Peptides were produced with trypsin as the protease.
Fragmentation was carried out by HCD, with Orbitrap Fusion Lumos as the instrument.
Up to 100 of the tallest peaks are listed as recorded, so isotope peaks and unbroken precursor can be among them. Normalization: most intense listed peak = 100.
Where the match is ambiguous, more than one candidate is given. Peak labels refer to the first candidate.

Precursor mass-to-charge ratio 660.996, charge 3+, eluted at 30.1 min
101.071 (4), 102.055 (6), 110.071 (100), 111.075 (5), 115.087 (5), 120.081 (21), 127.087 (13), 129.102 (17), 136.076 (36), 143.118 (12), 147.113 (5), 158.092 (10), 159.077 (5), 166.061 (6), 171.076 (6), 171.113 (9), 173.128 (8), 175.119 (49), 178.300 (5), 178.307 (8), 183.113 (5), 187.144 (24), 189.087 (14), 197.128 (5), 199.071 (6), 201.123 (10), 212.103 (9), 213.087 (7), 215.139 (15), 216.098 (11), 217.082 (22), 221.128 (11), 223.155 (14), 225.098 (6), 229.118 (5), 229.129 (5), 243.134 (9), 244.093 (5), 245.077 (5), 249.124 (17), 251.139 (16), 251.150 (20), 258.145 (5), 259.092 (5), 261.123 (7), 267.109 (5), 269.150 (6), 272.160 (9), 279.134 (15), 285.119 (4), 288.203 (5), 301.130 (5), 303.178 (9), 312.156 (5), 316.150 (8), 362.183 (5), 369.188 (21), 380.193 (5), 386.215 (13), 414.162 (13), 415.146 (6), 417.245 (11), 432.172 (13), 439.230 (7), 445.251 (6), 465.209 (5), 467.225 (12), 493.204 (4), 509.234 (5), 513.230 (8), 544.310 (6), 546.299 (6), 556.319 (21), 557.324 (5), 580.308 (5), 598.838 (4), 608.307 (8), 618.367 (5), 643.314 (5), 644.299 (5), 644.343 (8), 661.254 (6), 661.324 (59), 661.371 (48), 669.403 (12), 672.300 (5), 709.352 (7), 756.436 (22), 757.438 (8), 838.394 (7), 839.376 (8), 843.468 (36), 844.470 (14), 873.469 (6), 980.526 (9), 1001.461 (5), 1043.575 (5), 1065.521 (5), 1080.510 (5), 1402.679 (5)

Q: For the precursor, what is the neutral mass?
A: 1979.966 Da = 3 × (m/z − 1.00728).

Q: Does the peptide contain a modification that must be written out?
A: No.

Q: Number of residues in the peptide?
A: It contains 17 residues.

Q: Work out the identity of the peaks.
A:
  175.119 y1
  386.215 y3
  556.319 y5
  669.403 y6
  756.436 y7
  843.468 y8
  980.526 y9
  217.082 b2
  467.225 b4
  580.308 b5
  709.352 b6
  838.394 b7
  1001.461 b8
  158.092 y1-17
  369.188 y3-17
  199.071 b2-18
  312.156 b3-18
  189.087 a2
  439.230 a4
  143.118 int. LG-28
  171.113 int. LG
  173.128 int. SL-28
  183.113 int. SL-18
  201.123 int. SL
  212.103 int. PN
  215.139 int. EL-28
  223.155 int. LH-28
  225.098 int. HS
  243.134 int. EL
  251.150 int. LH
  258.145 int. SLG
  259.092 int. EE
  301.130 int. YH
  362.183 int. ELH-18
  380.193 int. ELH
  509.234 int. HLEE
  102.055 E immonium
  110.071 H immonium
  136.076 Y immonium
  111.075 H immonium 13C
  557.324 y5 13C
  757.438 y7 13C
  844.470 y8 13C

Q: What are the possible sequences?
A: SELHLEEYHSSLGLPNR
Assignment confidence: 99%

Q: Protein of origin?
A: Hemocyanin subunit 1 (A0A0U1ZVT9), residues 574 to 590 (shared; other genes: 1).